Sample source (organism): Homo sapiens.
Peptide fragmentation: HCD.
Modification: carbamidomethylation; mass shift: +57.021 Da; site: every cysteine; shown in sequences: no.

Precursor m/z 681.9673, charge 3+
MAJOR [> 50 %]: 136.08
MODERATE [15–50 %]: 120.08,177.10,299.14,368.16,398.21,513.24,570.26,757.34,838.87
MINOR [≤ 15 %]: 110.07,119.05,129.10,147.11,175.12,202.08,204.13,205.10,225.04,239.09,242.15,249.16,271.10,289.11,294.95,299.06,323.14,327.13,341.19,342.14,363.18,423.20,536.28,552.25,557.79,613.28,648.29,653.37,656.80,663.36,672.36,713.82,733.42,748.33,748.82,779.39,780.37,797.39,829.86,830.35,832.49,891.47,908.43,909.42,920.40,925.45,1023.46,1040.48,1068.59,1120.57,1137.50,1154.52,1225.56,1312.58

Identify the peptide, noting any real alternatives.
#1 GFYYSNSANDQNLGN[+0.9840]GHGK 99%

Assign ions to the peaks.
y1 (147.11), y2 (204.13), y3 (341.19), y4 (398.21), y5 (513.24), y6 (570.26), y8 (797.39), y9 (925.45), y10 (1040.48), y11 (1154.52), y12 (1225.56), y12++ (613.28), y13 (1312.58), y13++ (656.80), y14++ (713.82), y15++ (757.34), y16++ (838.87), y17++ (920.40), b2 (205.10), b3 (368.16), y1-H2O (129.10), y8-NH3 (780.37), y9-NH3 (908.43), y10-NH3 (1023.46), y11-NH3 (1137.50), y15-H2O++ (748.33), y15-NH3++ (748.82), y16-H2O++ (829.86), y16-NH3++ (830.35), a2 (177.10), internal SN (202.08), internal SNS-H2O (271.10), internal SNS (289.11), internal YY-CO (299.14), internal YY (327.13), Imm-H (110.07), Imm-F (120.08), Imm-Y (136.08)

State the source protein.
Hyaluronan and proteoglycan link protein 3 (HAPLN3, Q96S86), residues 23 to 41.

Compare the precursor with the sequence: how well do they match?
Calculated m/z 681.9646 implies an error of +4.0 ppm.

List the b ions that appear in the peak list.
b2 and b3.

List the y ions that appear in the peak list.
y1, y2, y3, y4, y5, y6, y8, y9, y10, y11, y12, y13, y14, y15, y16 and y17.